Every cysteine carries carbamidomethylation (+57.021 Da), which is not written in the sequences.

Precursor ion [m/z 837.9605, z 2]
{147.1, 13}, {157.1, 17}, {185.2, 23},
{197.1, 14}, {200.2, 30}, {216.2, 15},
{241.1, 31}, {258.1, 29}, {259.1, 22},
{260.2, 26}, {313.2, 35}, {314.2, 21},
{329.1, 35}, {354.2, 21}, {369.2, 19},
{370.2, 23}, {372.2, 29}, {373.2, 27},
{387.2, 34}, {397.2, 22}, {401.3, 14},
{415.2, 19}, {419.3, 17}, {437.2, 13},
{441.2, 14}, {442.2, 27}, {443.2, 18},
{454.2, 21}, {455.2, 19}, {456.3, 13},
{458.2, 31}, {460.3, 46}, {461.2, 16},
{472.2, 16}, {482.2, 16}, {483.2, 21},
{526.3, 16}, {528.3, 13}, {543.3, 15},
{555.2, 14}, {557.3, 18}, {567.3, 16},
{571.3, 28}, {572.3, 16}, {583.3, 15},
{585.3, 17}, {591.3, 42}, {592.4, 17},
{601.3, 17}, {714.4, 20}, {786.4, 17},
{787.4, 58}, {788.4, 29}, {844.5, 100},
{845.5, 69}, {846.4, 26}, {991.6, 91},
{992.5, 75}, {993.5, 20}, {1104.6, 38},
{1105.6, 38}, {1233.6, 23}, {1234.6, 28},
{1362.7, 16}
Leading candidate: IAQEEIFGPVMSIIK
Confidence in the match: very high
Next best: none
Modifications: none; Formula: C77H127N17O22S; Calculated monoisotopic mass: 1673.9062 Da; Share of listed intensity explained: 44%; Bonds covered: 12 of 14; Source protein: Aldehyde dehydrogenase (Acceptor) (Tery_2599, Q111M9); Location: 390-404; Precursor neutral mass: 1673.906 Da
Ions assigned: 844.5 -> y8 | 991.6 -> y9 | 845.5 -> y8 iso1 | 787.4 -> y7 | 460.3 -> y4 | 591.3 -> y5 | 1104.6 -> y10 | 313.2 -> b3 | 788.4 -> y7 iso1 | 571.3 -> b5 | 373.2 -> y3 | 442.2 -> b4 | 260.2 -> y2 | 185.2 -> b2 | 1233.6 -> y11 | 592.4 -> y5 iso1 | 157.1 -> a2 | 461.2 -> y4 iso1 | 1362.7 -> y12 | 543.3 -> a5 | 147.1 -> y1

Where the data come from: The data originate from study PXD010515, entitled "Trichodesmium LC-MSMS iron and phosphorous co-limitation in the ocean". Taxon: Trichodesmium erythraeum IMS101. Sample conditions: strain: IMS101. Protein cleavage by trypsin. Spectra from Orbitrap Fusion. Expect fragment mass errors of up to 0.5 m/z.